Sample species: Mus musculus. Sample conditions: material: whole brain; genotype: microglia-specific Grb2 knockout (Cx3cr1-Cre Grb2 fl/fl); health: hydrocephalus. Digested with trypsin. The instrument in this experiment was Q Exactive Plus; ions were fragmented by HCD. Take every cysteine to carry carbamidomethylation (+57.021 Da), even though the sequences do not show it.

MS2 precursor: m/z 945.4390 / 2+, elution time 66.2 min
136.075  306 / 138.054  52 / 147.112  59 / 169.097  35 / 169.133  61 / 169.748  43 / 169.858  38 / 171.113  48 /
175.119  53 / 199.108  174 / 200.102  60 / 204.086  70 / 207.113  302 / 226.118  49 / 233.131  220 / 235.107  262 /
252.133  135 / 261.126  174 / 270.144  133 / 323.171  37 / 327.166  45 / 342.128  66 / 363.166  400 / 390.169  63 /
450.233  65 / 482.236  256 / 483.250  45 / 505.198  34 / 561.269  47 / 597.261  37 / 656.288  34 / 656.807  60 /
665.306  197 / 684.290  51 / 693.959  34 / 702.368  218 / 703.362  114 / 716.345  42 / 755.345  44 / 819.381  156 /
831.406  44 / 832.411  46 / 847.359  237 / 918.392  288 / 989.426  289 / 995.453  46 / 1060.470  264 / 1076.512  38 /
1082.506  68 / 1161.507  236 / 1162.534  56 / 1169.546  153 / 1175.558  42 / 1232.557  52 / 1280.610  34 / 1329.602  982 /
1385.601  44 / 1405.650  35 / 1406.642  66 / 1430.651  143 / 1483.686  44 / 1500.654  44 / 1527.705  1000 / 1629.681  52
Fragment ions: 175.119: y1 +R; 482.236: y4 +SYG; 597.261: y5 +D; 684.290: y6 +S; 847.359: y7 +Y; 918.392: y8 +A; 989.426: y9 +A; 1060.470: y10 +A; 1161.507: y11 +T; 1232.557: y12 +A; 1329.602: y13 +P; 665.306: y13++; 1430.651: y14 +T; 1527.705: y15 +P; 235.107: b2 +YA; 363.166: b3 +Q; 561.269: b5 +PT; 755.345: y15-H2O++; 819.381: y16-H2O++; 207.113: a2; 169.097: internal PA; 171.113: internal PT-CO; 199.108: internal PT; 200.102: internal AQ; 226.118: internal QP; 252.133: internal TPA-H2O; 270.144: internal TPA; 327.166: internal QPT; 136.075: Imm-Y
Possible sequences:
1. YAQPTPATAAAYSDSYGR 0.99
Molecular formula: C83H120N22O29; Matched intensity: 73%; Cleavages seen: 14 of 17; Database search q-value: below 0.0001; Taxon: Mus musculus; Precursor neutral mass: 1888.863 Da; Residues whose order the peaks leave open: Y1-A2, S15-G17